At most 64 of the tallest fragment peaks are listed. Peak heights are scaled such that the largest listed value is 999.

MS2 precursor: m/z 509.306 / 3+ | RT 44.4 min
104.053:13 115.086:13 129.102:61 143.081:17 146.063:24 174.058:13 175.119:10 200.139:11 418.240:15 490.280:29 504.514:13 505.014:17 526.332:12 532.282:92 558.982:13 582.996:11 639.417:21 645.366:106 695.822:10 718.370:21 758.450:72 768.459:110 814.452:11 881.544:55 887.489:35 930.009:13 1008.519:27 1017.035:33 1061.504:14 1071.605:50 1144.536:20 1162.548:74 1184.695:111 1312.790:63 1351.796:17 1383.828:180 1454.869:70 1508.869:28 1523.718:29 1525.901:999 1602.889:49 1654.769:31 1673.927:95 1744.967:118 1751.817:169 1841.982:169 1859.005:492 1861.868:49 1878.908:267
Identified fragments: 175.119: y1 | 418.240: y3 | 532.282: y4 | 645.366: y5 | 758.450: y6 | 887.489: y7 | 1071.605: y9 | 1184.695: y10 | 1312.790: y11 | 1383.828: y12 | 1454.869: y13 | 143.081: b2 | 526.332: b6 | 639.417: b7 | 768.459: b8 | 881.544: b9 | 1351.796: b13 | 115.086: a2 | 1525.901: precursor
Candidates:
- AAAKLALEIINKDR [confident, 99%]
Modifications: none
Matched intensity: 52%
Measured neutral mass: 1524.896 Da
Order not shown by the fragments: K12-D13

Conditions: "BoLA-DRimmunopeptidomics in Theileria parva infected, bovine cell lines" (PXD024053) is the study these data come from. Derived from Bos taurus. Measurement was carried out with no protease digestion.